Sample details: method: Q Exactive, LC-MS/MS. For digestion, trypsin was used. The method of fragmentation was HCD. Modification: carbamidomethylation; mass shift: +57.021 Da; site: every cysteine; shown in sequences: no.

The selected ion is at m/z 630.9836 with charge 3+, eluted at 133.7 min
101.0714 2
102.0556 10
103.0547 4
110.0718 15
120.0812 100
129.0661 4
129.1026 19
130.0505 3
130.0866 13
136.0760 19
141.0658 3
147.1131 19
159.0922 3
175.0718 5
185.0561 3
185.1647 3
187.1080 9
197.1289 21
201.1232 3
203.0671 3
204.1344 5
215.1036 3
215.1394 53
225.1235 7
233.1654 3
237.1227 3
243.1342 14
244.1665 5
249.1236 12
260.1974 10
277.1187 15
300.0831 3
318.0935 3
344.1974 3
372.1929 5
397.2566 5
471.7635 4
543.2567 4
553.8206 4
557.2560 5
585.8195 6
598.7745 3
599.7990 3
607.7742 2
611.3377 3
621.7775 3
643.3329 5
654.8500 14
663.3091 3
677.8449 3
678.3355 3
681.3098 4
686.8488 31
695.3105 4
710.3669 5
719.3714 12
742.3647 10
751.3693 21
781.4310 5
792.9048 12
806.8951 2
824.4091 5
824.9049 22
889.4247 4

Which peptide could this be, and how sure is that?
ELFESDLDRIM[Oxidation]EHIK, 99%

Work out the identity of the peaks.
mz,ion
120.0812,Imm-F
215.1394,a2
686.8488,y11²⁺
824.9049,y13²⁺
751.3693,y12²⁺
129.1026,y1-H2O
147.1131,y1
110.0718,Imm-H
277.1187,internal-FE
243.1342,b2
654.8500,y11-CH4SO²⁺
130.0866,y1-NH3
249.1236,internal-FE-CO
792.9048,y13-CH4SO²⁺
719.3714,y12-CH4SO²⁺
102.0556,a1
260.1974,y2
742.3647,y12-H2O²⁺
225.1235,b2-H2O
585.8195,y9²⁺
397.2566,y3
372.1929,b3-H2O
175.0718,internal-SD-CO
643.3329,y10²⁺
553.8206,y9-CH4SO²⁺
471.7635,y7²⁺
185.0561,internal-SD-H2O
611.3377,y10-CH4SO²⁺
203.0671,internal-SD
677.8449,y11-H2O²⁺
678.3355,y11-NH3²⁺

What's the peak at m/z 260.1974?
The annotation at m/z 260.1974 is y2, which stands for the last 2 residues (IK), charge 1+.